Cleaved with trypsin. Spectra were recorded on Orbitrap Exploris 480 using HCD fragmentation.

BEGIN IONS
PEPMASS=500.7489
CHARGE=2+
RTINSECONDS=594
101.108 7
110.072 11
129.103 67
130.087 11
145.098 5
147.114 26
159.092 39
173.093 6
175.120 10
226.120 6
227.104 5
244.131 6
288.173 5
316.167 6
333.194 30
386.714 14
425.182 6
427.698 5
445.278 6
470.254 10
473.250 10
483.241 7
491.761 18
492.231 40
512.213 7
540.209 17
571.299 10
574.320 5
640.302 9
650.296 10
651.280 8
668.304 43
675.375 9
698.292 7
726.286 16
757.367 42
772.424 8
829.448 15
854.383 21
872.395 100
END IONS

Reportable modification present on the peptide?
No.

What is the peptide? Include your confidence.
- KDGETHWK, probability 0.99

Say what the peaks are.
a_1 (101.108), imm(H) (110.072), y_1-H2O (129.103), y_1-NH3 (130.087), y_1 (147.114), imm(W) (159.092), b_2-H2O (226.120), b_2-NH3 (227.104), b_2 (244.131), y_2-NH3 (316.167), y_2 (333.194), int. GETH (425.182), b_7^2 (427.698), y_3 (470.254), prec-NH3^2 (492.231), y_4 (571.299), b_6-H2O (650.296), b_6-NH3 (651.280), b_6 (668.304), y_6 (757.367), b_7 (854.383), y_7 (872.395)

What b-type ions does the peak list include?
b2, b6 and b7.